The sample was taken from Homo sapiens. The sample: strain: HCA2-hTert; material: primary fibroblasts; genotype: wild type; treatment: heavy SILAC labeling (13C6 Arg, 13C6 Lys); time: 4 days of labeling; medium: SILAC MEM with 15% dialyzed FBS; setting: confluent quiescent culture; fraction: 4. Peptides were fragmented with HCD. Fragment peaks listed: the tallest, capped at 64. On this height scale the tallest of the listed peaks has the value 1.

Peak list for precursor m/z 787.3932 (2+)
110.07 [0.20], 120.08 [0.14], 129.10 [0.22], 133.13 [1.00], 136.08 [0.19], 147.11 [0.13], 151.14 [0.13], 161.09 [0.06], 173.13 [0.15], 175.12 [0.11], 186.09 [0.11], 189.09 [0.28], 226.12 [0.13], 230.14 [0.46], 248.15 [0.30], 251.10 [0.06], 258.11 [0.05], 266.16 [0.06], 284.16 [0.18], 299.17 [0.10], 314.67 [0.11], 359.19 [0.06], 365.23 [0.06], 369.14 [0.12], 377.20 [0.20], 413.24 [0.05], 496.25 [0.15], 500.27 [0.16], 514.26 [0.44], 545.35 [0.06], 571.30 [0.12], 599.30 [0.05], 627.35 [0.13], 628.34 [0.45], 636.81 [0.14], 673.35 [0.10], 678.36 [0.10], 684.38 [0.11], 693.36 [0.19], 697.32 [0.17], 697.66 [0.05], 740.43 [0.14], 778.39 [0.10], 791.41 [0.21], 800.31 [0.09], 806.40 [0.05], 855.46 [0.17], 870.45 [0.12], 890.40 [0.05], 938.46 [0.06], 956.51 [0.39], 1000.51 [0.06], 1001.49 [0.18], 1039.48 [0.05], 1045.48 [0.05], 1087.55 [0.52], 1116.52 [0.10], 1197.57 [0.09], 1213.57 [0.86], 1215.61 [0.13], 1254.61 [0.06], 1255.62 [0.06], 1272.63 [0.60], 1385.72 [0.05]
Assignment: TSIGQMTDLIHTEK, probability 90%
Modifications: none
Error: -6.3 ppm
Matched intensity: 43%
Backbone bonds with an ion: 11 of 13
Protein match: Prolyl 4-hydroxylase subunit alpha-1 (P4HA1, P13674)
Protein positions: 23-36
Taxon: Homo sapiens
Observed mass: 1572.772 Da
Peak assignments:
| m/z | ion |
|---|---|
| 110.07 | imm H |
| 129.10 | y(1)-18 |
| 147.11 | y(1) |
| 161.09 | a(2) |
| 186.09 | GQ internal |
| 189.09 | b(2) |
| 284.16 | b(3)-18 |
| 299.17 | IGQ internal |
| 359.19 | b(4) |
| 377.20 | y(3) |
| 496.25 | y(4)-18 |
| 514.26 | y(4) |
| 599.30 | b(11)^2+ |
| 627.35 | y(5) |
| 636.81 | y(11)^2+ |
| 693.36 | y(12)^2+ |
| 740.43 | y(6) |
| 778.39 | precursor-18^2+ |
| 855.46 | y(7) |
| 956.51 | y(8) |
| 1087.55 | y(9) |
| 1215.61 | y(10) |
| 1254.61 | y(11)-18 |
| 1255.62 | y(11)-18 isotope |
| 1272.63 | y(11) |
| 1385.72 | y(12) |